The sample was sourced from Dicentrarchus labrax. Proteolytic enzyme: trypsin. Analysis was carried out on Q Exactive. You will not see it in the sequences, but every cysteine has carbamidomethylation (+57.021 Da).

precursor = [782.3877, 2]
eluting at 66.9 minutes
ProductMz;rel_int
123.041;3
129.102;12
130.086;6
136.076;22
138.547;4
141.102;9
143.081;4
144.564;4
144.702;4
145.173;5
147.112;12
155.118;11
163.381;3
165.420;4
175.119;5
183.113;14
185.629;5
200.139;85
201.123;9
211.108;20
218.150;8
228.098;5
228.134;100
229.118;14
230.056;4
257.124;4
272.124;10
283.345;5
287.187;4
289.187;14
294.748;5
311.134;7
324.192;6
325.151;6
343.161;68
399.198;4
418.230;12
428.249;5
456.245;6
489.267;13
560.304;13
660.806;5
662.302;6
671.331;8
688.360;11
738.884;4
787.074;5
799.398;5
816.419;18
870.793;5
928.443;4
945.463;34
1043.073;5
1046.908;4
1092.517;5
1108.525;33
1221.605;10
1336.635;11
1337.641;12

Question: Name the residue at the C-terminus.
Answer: That is lysine (K).

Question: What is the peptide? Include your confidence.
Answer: NLDIYEQQAAEAAK (very strong)

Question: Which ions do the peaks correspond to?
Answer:
ion	m/z
y1-H2O	129.10
y1-NH3	130.09
imm(Y)	136.08
internal-AA	143.08
y1	147.11
a2	200.14
y2-NH3	201.12
b2-NH3	211.11
y2	218.15
b2	228.13
internal-LD	229.12
internal-QQ	257.12
internal-AAE	272.12
y3	289.19
b3-H2O	325.15
b3	343.16
internal-QQAA	399.20
y4	418.23
a4	428.25
b4	456.25
y5	489.27
y6	560.30
y7-NH3	671.33
y7	688.36
y8-NH3	799.40
y8	816.42
y9-NH3	928.44
y9	945.46
y10	1108.53
y11	1221.61
y12	1336.64
y12 isotope	1337.64

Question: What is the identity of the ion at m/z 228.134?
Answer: m/z 228.134, ion b2, the first 2 residues (NL), charge 1+.